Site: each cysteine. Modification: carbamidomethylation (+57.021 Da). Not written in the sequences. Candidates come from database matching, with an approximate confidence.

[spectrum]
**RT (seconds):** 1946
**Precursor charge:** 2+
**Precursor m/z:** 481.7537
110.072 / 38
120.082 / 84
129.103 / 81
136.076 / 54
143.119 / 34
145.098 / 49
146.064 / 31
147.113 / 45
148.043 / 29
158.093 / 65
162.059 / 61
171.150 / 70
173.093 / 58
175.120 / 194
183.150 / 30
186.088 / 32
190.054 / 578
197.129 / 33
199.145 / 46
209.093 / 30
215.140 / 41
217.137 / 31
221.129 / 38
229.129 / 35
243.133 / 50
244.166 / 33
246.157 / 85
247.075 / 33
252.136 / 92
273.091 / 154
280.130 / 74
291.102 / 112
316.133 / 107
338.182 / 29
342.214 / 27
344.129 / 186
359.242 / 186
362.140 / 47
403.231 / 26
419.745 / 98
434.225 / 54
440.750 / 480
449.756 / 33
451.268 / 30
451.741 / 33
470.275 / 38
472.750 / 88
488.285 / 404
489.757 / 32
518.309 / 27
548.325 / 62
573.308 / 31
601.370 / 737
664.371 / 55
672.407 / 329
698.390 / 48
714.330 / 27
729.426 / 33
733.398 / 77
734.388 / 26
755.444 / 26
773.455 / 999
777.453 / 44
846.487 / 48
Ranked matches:
1. [+42.0106]-M[+15.9949]TALELAR (0.99)
Formula: C40H71N11O14S
Calculated monoisotopic mass: 961.4903 Da
Intensity explained: 67%
Protein: Dehydrogenase/reductase SDR family member 13 (DHRS13, Q6UX07)
Location: 51-58
Precursor neutral mass: 961.493 Da
Order taken from the database: none
Assigned peaks: 773.455: y7; 601.370: y5; 190.054: b1; 488.285: y4; 672.407: y6; 175.120: y1; 344.129: b3-H2O; 359.242: y3; 273.091: b2-H2O; 291.102: b2; 472.750: p-H2O++; 246.157: y2; 158.093: y1-NH3; 162.059: a1; 173.093: int TA; 243.133: int LE; 145.098: int TA-CO; 362.140: b3; 215.140: int LE-CO; 470.275: y4-H2O; 229.129: y2-NH3; 449.756: p-CH4SO++; 342.214: y3-NH3; 755.444: y7-H2O

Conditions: Taxonomy: Homo sapiens. Digestion was done with trypsin. Frag. method: HCD.